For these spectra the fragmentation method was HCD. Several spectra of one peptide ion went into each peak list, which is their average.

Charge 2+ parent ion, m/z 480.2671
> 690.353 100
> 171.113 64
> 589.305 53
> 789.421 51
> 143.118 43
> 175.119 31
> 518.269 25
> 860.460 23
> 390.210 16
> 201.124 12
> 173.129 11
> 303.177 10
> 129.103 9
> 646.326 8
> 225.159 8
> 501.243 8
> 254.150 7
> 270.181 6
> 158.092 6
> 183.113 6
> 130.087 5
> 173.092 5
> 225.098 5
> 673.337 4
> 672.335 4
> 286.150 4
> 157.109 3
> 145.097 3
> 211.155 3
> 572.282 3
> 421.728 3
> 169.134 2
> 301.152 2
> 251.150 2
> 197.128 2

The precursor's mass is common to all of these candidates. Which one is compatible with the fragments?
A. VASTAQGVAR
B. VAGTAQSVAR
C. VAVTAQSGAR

Choice C (VAVTAQSGAR).

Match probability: 99%
Annotation: 143.118 -> a2+ | 145.097 -> int TA-CO | 157.109 -> y1-H2O+ | 158.092 -> y1-NH3+ | 171.113 -> b2+ | 173.092 -> int TA | 173.129 -> int VT-CO | 175.119 -> y1+ | 183.113 -> int VT-H2O | 201.124 -> int VT | 270.181 -> b3+ | 286.150 -> y3-NH3+ | 301.152 -> int TAQ | 303.177 -> y3+ | 390.210 -> y4+ | 421.728 -> y9-H2O++ | 501.243 -> y5-NH3+ | 518.269 -> y5+ | 572.282 -> y6-NH3+ | 589.305 -> y6+ | 690.353 -> y7+ | 789.421 -> y8+ | 860.460 -> y9+